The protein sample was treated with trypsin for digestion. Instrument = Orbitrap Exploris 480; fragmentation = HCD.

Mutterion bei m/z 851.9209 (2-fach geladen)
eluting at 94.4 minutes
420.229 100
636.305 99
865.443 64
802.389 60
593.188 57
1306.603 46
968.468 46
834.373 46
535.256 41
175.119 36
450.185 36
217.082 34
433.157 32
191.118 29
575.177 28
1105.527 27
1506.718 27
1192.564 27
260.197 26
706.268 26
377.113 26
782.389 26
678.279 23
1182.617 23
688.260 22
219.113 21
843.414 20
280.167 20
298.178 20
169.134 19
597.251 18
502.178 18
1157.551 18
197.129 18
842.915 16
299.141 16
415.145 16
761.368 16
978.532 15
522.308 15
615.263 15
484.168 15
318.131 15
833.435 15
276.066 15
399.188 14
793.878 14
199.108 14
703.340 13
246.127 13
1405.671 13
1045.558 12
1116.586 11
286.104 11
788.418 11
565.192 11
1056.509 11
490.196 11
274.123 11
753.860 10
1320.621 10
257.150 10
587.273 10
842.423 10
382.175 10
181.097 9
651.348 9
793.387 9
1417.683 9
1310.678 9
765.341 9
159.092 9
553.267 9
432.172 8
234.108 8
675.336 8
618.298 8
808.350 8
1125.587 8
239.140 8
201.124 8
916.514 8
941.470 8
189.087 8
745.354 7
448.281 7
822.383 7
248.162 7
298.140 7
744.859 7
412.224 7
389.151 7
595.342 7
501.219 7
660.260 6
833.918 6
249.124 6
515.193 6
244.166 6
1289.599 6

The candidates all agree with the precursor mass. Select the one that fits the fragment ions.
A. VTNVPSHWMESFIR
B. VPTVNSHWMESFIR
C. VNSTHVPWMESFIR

B, VPTVNSHWMESFIR.

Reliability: firm
Identified fragments:
| m/z | ion |
|---|---|
| 802.389 | y13^2 |
| 1306.603 | y10 |
| 968.468 | y7 |
| 175.119 | y1 |
| 1105.527 | y8 |
| 1506.718 | y12 |
| 1192.564 | y9 |
| 782.389 | y6 |
| 843.414 | prec-NH3^2 |
| 280.167 | b3-H2O |
| 298.178 | b3 |
| 169.134 | a2 |
| 197.129 | b2 |
| 842.915 | prec-H2O^2 |
| 522.308 | y4 |
| 793.878 | y13-NH3^2 |
| 703.340 | y11^2 |
| 1405.671 | y11 |
| 753.860 | y12^2 |
| 651.348 | y5 |
| 793.387 | y13-H2O^2 |
| 159.092 | Imm-W |
| 553.267 | y8^2 |
| 745.354 | y12-NH3^2 |
| 744.859 | y12-H2O^2 |
Likely interfering peptide: AFYYTDSMQFSITK [z=2] - b2 219.113, y2 248.162, b3 382.175, y4 448.281, y5 595.342, y9 1056.509, y10 1157.551, y11 1320.621